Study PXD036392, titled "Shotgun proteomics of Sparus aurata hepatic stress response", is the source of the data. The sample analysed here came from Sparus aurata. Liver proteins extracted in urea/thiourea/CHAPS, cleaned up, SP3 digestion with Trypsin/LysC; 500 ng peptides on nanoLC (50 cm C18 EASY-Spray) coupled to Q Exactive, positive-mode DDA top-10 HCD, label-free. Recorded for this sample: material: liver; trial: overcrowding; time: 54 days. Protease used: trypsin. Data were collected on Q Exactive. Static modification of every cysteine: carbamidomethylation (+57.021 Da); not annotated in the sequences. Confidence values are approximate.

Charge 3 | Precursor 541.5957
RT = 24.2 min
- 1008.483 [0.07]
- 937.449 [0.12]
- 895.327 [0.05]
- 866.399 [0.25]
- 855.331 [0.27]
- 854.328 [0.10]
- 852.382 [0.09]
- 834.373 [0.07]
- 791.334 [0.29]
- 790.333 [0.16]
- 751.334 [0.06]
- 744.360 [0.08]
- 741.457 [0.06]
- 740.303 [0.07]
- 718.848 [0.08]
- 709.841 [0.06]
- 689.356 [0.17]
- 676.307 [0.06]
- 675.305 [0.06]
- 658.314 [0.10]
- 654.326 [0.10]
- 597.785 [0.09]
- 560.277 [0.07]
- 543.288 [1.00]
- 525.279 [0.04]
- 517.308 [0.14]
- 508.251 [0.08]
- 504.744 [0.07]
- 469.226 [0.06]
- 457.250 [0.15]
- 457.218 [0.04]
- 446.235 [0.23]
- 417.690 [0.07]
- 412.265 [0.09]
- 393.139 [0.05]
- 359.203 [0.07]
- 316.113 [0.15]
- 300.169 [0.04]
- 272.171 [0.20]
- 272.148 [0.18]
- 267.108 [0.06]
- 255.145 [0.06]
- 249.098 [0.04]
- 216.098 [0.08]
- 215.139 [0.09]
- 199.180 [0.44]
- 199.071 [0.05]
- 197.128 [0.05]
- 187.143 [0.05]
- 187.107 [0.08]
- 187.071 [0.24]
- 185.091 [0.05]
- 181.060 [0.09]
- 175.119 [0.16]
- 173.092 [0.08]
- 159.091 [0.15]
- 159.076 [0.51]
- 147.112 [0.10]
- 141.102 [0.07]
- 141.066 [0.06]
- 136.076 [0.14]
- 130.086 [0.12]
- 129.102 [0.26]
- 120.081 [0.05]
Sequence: IQEHQDTLDPSSPR (prob. 99%)
Formula: C67H107N21O26; Precursor error: -2.7 ppm; Intensity explained: 30%; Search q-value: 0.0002; From protein: Cytochrome P450, family 2, subfamily Y, polypeptide 3 (LOC115575690, A0A671WRS6); Position in protein: 252-265; Precursor neutral mass: 1621.765 Da; Stretches of unproven order: I1-H4, Q5-D6
What each peak is: y1 at 175.12 | y2-NH3 at 255.15 | y5++ at 272.15 | y2 at 272.17 | y3 at 359.20 | b7-H2O++ at 417.69 | y4 at 446.24 | b4 at 508.25 | y5-H2O at 525.28 | y5 at 543.29 | y6 at 658.31 | b12++ at 676.31 | b6 at 751.33 | b7-H2O at 834.37 | b7 at 852.38